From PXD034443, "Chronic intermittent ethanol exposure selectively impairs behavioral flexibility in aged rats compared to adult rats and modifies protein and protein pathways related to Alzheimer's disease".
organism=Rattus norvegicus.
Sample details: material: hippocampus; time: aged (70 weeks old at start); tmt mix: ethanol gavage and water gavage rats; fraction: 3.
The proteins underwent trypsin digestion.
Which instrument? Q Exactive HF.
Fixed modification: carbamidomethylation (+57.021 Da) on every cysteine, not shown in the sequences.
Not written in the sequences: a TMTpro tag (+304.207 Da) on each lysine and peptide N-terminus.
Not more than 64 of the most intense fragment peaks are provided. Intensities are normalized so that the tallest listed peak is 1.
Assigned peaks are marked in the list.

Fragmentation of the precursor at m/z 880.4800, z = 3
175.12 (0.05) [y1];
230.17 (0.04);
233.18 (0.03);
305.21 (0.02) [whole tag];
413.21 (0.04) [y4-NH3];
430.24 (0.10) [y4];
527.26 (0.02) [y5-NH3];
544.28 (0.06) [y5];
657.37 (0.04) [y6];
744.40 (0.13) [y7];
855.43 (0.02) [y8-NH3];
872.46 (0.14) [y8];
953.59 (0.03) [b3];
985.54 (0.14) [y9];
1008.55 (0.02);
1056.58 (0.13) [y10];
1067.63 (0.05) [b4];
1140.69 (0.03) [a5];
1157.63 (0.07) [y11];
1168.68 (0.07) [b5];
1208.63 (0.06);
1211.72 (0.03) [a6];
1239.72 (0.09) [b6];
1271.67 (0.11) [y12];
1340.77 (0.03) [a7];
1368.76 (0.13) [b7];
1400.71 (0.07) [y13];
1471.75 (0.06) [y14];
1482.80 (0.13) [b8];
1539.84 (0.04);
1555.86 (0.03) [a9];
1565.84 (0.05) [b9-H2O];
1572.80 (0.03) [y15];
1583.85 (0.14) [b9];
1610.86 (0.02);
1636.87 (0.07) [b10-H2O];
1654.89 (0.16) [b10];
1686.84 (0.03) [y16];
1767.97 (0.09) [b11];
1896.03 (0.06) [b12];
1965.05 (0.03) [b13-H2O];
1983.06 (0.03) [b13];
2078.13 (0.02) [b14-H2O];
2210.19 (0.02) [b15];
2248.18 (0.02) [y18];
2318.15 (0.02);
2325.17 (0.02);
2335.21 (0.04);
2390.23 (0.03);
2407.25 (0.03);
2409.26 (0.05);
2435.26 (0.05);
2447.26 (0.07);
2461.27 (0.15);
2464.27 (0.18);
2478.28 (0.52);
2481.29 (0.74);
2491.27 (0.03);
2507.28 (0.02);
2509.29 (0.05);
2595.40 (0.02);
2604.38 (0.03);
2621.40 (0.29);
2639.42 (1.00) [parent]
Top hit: SKENTAENTALQSLNPSAR, 0.99
Mods: only the fixed ones; Molecular formula: C98[13C]14H189N29[15N]4O39; Mass error: +0.4 ppm; Share of listed intensity explained: 58%; Observed mass: 2638.418 Da